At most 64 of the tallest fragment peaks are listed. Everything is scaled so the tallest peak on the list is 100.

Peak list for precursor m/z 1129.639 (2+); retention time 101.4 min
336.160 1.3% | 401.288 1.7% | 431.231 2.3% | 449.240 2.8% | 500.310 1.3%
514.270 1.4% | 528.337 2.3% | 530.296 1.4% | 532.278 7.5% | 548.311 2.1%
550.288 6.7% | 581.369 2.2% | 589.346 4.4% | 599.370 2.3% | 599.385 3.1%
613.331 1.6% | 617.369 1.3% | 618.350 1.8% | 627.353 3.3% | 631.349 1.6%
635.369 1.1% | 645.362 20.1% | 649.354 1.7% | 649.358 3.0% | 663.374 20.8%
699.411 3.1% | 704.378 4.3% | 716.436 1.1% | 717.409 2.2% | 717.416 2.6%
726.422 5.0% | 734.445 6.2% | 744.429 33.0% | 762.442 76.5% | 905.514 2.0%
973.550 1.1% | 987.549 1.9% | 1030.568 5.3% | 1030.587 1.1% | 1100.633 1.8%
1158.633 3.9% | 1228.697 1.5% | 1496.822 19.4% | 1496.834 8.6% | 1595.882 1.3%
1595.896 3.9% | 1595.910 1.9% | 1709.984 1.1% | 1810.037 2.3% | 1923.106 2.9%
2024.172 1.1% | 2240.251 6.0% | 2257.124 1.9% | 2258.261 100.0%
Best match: AYTLTLVPQLQGGLVDGMILR
Probability correct: 99%
PTMs: none
Matched intensity: 84%
Bonds covered: 13 of 20
Protein match: Tail fiber protein (A0A6M4B7C7)
Observed mass: 2257.263 Da
Order not shown by the fragments: A1-Y2, P8-Q9, G13-V15, G17-M18, I19-R21
Peak identities: 336.16 b3, 401.29 y3, 431.23 b4-H2O, 449.24 b4, 532.28 b5-H2O, 550.29 b5, 589.35 y5, 627.35 y12-H2O++, 645.36 b6-H2O, 663.37 b6, 704.38 y6, 734.45 a7, 744.43 b7-H2O, 762.44 b7, 905.51 y17++, 973.55 y9, 987.55 b9, 1030.57 y10, 1100.63 b10, 1158.63 y11, 1228.70 b11, 1496.82 y14, 1595.90 y15, 1810.04 y17, 1923.11 y18, 2024.17 y19, 2258.26 precursor

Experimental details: Digestion enzyme: trypsin. Measured on timsTOF HT.